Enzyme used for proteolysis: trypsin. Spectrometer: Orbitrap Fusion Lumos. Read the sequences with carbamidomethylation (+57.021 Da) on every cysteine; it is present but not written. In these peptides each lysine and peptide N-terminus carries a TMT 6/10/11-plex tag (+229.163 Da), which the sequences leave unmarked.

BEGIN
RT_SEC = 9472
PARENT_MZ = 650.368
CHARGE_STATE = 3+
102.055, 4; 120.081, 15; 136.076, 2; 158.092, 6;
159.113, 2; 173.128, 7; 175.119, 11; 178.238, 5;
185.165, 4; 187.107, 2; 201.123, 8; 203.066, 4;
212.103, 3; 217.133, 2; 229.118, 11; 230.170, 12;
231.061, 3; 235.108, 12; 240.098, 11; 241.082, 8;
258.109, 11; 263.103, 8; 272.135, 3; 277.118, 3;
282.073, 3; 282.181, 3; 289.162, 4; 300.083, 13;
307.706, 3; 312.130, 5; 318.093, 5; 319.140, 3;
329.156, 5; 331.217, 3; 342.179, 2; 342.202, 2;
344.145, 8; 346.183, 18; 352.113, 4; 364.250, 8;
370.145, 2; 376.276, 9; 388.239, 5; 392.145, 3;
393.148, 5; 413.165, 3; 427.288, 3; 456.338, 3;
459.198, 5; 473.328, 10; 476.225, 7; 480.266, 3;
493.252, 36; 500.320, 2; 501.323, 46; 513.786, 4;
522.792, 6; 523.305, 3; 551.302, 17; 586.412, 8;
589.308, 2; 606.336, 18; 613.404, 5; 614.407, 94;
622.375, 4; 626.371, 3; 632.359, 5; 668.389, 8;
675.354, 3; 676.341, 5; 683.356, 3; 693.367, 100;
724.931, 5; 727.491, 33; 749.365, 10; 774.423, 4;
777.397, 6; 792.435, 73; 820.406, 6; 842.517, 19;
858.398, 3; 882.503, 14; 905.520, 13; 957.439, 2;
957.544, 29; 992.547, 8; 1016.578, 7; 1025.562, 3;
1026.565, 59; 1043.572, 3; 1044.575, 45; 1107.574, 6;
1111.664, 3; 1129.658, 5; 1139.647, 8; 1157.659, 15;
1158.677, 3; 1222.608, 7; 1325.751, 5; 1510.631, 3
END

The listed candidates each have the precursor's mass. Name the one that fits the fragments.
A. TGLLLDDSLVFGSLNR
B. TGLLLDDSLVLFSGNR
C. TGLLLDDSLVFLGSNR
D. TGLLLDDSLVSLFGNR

D, i.e. TGLLLDDSLVSLFGNR. Matches among the b and y ions: 17 for A, 18 for B, 17 for C and 20 for D.

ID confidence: 0.99
Matched peaks:
* 120.081 = immonium F
* 158.092 = y1-NH3
* 159.113 = int. VS-CO
* 173.128 = int. SL-CO
* 175.119 = y1
* 187.107 = int. VS
* 201.123 = int. SL
* 203.066 = int. DS
* 229.118 = int. LD
* 230.170 = intact tag
* 231.061 = int. DD
* 272.135 = y2-NH3
* 289.162 = y2
* 300.083 = int. DDS-H2O
* 318.093 = int. DDS
* 319.140 = int. FGN
* 329.156 = y3-NH3
* 331.217 = b1
* 342.202 = int. LLD
* 344.145 = int. LDD
* 346.183 = y3
* 388.239 = b2
* 473.328 = a3
* 476.225 = y4-NH3
* 493.252 = y4
* 501.323 = b3
* 586.412 = a4
* 589.308 = y5-NH3
* 606.336 = y5
* 614.407 = b4
* 675.354 = y6-H2O
* 676.341 = y6-NH3
* 693.367 = y6
* 727.491 = b5
* 774.423 = y7-H2O
* 792.435 = y7
* 842.517 = b6
* 905.520 = y8
* 957.544 = b7
* 992.547 = y9
* 1016.578 = a8
* 1026.565 = b8-H2O
* 1044.575 = b8
* 1107.574 = y10
* 1139.647 = b9-H2O
* 1157.659 = b9
* 1222.608 = y11
* 1325.751 = b11-H2O